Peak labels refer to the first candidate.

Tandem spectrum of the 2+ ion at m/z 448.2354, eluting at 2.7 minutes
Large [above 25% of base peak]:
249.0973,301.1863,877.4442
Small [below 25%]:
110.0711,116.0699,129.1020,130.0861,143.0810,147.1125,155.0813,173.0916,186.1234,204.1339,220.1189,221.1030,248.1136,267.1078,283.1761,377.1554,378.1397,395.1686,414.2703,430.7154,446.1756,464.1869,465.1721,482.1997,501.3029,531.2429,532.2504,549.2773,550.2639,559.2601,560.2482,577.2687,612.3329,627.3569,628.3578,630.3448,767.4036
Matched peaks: 147.1125 is y(1); 204.1339 is y(2); 301.1863 is y(3); 414.2703 is y(4); 501.3029 is y(5); 630.3448 is y(6); 767.4036 is y(7); 395.1686 is b(3); 482.1997 is b(4); 129.1020 is y(1)-H2O; 130.0861 is y(1)-NH3; 186.1234 is y(2)-H2O; 283.1761 is y(3)-H2O; 612.3329 is y(6)-H2O; 248.1136 is b(2)-H2O; 249.0973 is b(2)-NH3; 377.1554 is b(3)-H2O; 378.1397 is b(3)-NH3; 464.1869 is b(4)-H2O; 465.1721 is b(4)-NH3; 577.2687 is b(5)-H2O; 155.0813 is internal-PG; 267.1078 is internal-HE; 110.0711 is imm. H
Peptide call: QHESIPGK, probability 0.99
Modified residues: none
Formula: C38H62N12O13
Theoretical neutral mass: 894.4559 Da
Error: +0.4 ppm
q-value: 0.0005
Neutral mass: 894.456 Da
Order not fixed by the main ion series: none

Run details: The proteins had been digested by trypsin. Run on Orbitrap Fusion Lumos.